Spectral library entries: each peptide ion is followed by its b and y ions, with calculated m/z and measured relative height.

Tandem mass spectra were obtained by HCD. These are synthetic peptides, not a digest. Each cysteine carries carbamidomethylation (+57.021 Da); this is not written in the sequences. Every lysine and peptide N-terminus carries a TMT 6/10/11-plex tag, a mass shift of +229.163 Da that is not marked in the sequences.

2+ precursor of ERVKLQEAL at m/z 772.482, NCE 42
132.102=0.090[y1] 203.139=0.060[y2] 359.213=0.240[b1]
486.324=0.240[b4++] 515.314=0.260[b2] 542.866=0.190[b5++]
593.379=0.370[y8++] 606.895=0.630[b6++] 614.382=0.200[b3]
671.416=1.000[b7++] 706.935=0.250[b8++] 930.582=0.160[y6]
1029.651=0.110[y7]

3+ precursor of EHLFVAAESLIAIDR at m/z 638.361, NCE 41
175.119=0.370[y1] 248.639=0.170[b2++] 290.146=0.050[y2]
305.182=0.450[b3++] 359.213=0.190[b1] 378.716=0.470[b4++]
403.230=0.060[y3] 428.250=0.230[b5++] 463.768=0.140[b6++]
474.267=0.200[y4] 496.272=1.000[b2] 499.287=0.030[b7++]
587.351=0.170[y5] 609.356=0.470[b3] 700.435=0.050[y6]
756.424=0.150[b4] 787.467=0.130[y7] 855.493=0.040[b5]
916.510=0.070[y8] 926.530=0.020[b6] 987.547=0.070[y9]
1058.584=0.090[y10] 1157.652=0.020[y11]

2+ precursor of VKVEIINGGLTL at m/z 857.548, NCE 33
132.102=0.010[y1] 233.150=0.150[y2] 329.239=0.040[b1]
570.891=0.240[b6++] 574.320=0.020[y6] 627.913=0.250[b7++]
656.424=0.200[b8++] 684.934=1.000[b9++] 686.497=0.030[b2]
687.404=0.010[y7] 741.476=0.690[b10++] 785.565=0.030[b3]
792.000=0.400[b11++] 800.488=0.010[y8] 914.608=0.070[b4]
1027.692=0.080[b5] 1140.776=0.090[b6] 1254.819=0.050[b7]
1311.840=0.020[b8] 1368.861=0.050[b9] 1481.946=0.030[b10]

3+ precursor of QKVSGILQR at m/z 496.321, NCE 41
175.119=1.000[y1] 303.178=0.060[y2] 358.229=0.210[b1]
407.781=0.120[b3++] 416.262=0.090[y3] 451.297=0.240[b4++]
479.808=0.890[b5++] 529.346=0.050[y4] 536.350=0.430[b6++]
565.366=0.090[y8++] 586.367=0.130[y5] 592.892=0.100[b7++]
656.921=0.110[b8++] 673.399=0.230[y6] 772.468=0.150[y7]
814.555=0.030[b3] 958.609=0.060[b5] 1071.693=0.030[b6]

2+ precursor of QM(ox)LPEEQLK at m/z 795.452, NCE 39
358.229=1.000[b1] 376.276=0.750[y1] 486.782=0.040[y6++]
489.360=0.290[y2] 505.264=0.350[b2] 617.418=0.200[y3]
618.348=0.120[b3] 746.461=0.160[y4] 844.444=0.020[b5]
875.504=0.050[y5] 972.556=0.560[y6] 1085.640=0.090[y7]
1101.545=0.020[b7] 1214.629=0.010[b8]

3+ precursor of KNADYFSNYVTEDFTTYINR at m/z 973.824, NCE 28
175.119=0.070[y1] 289.162=0.081[y2] 351.239=0.023[b2++]
386.758=0.023[b3++] 402.246=0.070[y3] 444.271=0.768[b4++]
525.803=0.233[b5++] 565.309=0.105[y4] 587.428=0.023[b1]
599.337=0.314[b6++] 642.853=0.221[b7++] 666.357=0.128[y5]
699.875=0.744[b8++] 767.405=0.419[y6] 781.406=1.000[b9++]
830.940=0.849[b10++] 881.464=0.163[b11++] 887.535=0.093[b4]
914.473=0.267[y7] 945.986=0.116[b12++] 1003.499=0.209[b13++]
1029.500=0.244[y8] 1050.598=0.047[b5] 1077.033=0.047[b14++]
1127.557=0.035[b15++] 1158.543=0.174[y9] 1178.081=0.023[b16++]
1197.667=0.047[b6] 1259.590=0.558[y10] 1284.699=0.035[b7]
1358.659=0.209[y11] 1398.742=0.023[b8] 1521.722=0.023[y12]